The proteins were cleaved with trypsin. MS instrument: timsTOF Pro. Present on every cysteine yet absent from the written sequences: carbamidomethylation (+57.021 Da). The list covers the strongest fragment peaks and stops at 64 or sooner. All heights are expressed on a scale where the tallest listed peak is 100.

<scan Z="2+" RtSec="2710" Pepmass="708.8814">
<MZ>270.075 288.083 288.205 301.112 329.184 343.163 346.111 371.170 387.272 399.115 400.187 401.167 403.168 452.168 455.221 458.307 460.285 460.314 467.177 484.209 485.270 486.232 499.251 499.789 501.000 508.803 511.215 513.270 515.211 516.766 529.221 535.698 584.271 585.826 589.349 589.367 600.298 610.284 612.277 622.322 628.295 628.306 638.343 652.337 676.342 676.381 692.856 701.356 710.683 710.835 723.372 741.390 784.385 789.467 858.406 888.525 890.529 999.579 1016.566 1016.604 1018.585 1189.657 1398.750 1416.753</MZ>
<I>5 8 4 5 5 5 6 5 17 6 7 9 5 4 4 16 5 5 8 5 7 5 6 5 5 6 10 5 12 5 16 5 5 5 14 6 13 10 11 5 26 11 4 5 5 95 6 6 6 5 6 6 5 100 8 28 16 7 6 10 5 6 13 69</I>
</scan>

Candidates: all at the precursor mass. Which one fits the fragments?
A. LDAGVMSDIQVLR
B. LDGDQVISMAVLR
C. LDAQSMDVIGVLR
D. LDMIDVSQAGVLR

It is B, LDGDQVISMAVLR. Matched b and y ions by option: 3 for A, 14 for B, 3 for C and 3 for D.

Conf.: secure, 99%
Interpreted peaks:
y2	288.205
y3	387.272
y4	458.307
y5	589.349
y6	676.381
y7	789.467
y8	888.525
y9	1016.604
y9++	508.803
y12++	652.337
b4	401.167
b5	529.221
b6	628.295
b7	741.390
y9-NH3	999.579
y9-H2O++	499.789
y11-H2O++	585.826
b5-H2O	511.215
b6-H2O	610.284
b7-H2O	723.372
a6	600.298
p	1416.753
int. DGD	288.083
int. GDQ	301.112
int. DQV	343.163